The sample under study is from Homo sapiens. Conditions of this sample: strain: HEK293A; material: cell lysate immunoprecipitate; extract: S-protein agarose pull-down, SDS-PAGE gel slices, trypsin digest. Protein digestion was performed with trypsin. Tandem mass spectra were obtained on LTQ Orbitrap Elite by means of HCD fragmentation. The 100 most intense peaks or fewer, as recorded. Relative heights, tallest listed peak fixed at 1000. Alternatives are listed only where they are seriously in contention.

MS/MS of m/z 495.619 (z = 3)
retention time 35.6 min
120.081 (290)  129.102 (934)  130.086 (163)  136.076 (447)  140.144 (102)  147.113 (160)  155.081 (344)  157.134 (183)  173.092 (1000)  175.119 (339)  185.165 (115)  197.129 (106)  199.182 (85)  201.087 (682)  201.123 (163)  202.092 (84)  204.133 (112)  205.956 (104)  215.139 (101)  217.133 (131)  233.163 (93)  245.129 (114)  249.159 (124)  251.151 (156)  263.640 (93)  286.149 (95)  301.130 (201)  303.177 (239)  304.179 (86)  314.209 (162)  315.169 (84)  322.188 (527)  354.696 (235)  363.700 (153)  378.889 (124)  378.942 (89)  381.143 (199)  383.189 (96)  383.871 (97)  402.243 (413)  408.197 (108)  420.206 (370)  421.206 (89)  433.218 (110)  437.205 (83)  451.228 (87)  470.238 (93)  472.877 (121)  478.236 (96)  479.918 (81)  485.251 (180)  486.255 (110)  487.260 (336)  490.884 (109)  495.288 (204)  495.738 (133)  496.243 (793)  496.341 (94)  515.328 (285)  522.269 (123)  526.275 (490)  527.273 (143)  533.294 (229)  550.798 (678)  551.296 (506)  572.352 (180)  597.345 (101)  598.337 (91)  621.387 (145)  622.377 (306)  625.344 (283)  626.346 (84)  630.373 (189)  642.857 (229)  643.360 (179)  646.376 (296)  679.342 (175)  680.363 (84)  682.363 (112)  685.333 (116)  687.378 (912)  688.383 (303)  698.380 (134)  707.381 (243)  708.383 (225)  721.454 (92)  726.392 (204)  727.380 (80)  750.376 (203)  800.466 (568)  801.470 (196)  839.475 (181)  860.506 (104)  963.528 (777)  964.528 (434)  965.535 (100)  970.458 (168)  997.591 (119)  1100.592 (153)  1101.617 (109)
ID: RGGSPAVTLLISE(cam)K [75%]
What each peak is: 129.10 [y1-H2O], 526.28 [b6], 420.21 [y3], 646.38 [y5], 625.34 [b7], 354.70 [b8-H2O²⁺], 533.29 [y4], 726.39 [b8], 839.48 [b9], 130.09 [y1-NH3], 147.11 [y1], 363.70 [b8²⁺], 527.27 [b6+i], 860.51 [y7], 597.35 [a7], 263.64 [b6²⁺], 421.21 [y3+i], 626.35 [b7+i], 315.17 [y2-H2O]